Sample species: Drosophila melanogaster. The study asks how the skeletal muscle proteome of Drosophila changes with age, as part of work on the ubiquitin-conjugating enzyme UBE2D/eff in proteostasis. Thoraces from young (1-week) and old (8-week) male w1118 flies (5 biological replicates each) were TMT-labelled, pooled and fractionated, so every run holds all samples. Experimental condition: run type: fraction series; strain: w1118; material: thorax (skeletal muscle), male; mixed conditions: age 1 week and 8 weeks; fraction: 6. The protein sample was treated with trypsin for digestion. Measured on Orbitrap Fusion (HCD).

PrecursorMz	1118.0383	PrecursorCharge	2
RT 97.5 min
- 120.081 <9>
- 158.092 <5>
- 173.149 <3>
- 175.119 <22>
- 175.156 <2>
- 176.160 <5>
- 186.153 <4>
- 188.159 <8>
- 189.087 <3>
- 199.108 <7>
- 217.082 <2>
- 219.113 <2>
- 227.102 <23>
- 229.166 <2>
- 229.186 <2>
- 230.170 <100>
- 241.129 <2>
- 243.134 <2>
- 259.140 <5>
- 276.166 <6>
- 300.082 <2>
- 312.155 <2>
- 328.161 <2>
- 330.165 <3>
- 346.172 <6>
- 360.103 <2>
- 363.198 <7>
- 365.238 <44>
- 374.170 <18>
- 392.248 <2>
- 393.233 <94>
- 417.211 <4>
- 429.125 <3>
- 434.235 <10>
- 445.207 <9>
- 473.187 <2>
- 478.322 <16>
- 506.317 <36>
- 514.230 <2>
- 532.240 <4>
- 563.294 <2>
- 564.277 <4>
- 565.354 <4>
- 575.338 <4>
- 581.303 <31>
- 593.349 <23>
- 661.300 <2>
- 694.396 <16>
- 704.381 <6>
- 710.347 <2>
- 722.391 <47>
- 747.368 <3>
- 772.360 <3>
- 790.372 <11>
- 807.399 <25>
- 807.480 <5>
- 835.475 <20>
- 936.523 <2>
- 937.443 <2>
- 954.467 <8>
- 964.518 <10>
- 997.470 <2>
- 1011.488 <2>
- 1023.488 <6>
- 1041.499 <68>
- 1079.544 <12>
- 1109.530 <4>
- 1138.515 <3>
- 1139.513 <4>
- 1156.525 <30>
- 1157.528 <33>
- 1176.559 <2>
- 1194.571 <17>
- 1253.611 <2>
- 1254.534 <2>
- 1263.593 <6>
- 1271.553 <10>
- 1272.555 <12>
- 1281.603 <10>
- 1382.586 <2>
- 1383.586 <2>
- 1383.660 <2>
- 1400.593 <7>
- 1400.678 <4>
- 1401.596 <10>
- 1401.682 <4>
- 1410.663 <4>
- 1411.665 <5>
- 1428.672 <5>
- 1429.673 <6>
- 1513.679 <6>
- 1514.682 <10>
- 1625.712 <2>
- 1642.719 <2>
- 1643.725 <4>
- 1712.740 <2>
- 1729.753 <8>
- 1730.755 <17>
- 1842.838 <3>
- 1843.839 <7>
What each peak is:
- 175.12: y1
- 276.17: y2
- 363.20: y3
- 434.24: y4
- 581.30: y5
- 710.35: y6
- 807.40: y7
- 954.47: y8
- 1041.50: y9
- 1156.53: y10
- 1271.55: y11
- 1400.59: y12
- 1513.68: y13
- 1642.72: y14
- 1729.75: y15
- 1842.84: y16
- 393.23: b1
- 506.32: b2
- 593.35: b3
- 722.39: b4
- 835.48: b5
- 964.52: b6
- 1079.54: b7
- 1194.57: b8
- 1281.60: b9
- 1428.67: b10
- 158.09: y1-17
- 259.14: y2-17
- 346.17: y3-17
- 417.21: y4-17
- 563.29: y5-18
- 564.28: y5-17
- 790.37: y7-17
- 937.44: y8-17
- 1023.49: y9-18
- 1138.52: y10-18
- 1254.53: y11-17
- 1382.59: y12-18
- 1712.74: y15-17
- 575.34: b3-18
- 704.38: b4-18
- 1176.56: b8-18
- 1263.59: b9-18
- 1410.66: b10-18
- 365.24: a1
- 478.32: a2
- 565.35: a3
- 694.40: a4
- 807.48: a5
- 936.52: a6
- 1253.61: a9
- 1400.68: a10
- 1109.53: parent-17^2
- 189.09: int ST
- 199.11: int PE-28
- 217.08: int SE
- 219.11: int FA
- 227.10: int PE
- 243.13: int EI
- 312.16: int ISE-18
- 330.17: int ISE
- 360.10: int EDD
- 374.17: int FPE
- 445.21: int PEFA
- 473.19: int IEDD
- 532.24: int PEFAS
- 120.08: imm(F)
- 230.17: whole tag
- 1139.51: y10-18 iso1
- 1157.53: y10 iso1
- 1272.56: y11 iso1
- 1383.59: y12-18 iso1
- 1401.60: y12 iso1
- 1401.68: a10 iso1
- 1411.67: b10-18 iso1
- 1429.67: b10 iso1
- 1514.68: y13 iso1
- 1643.73: y14 iso1
- 1843.84: y16 iso1
Proposed sequence: [+229.1629]-YISEIEDDSFPEFASTR [99%]
Modifications: a TMT 6/10/11-plex tag on the N-terminus; Error: +1.7 ppm; Explained intensity: 93%; Bonds covered: 16 of 16; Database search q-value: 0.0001; Protein match: Phosphotransferase (Hex-C, Q9GTU5); Species: Drosophila melanogaster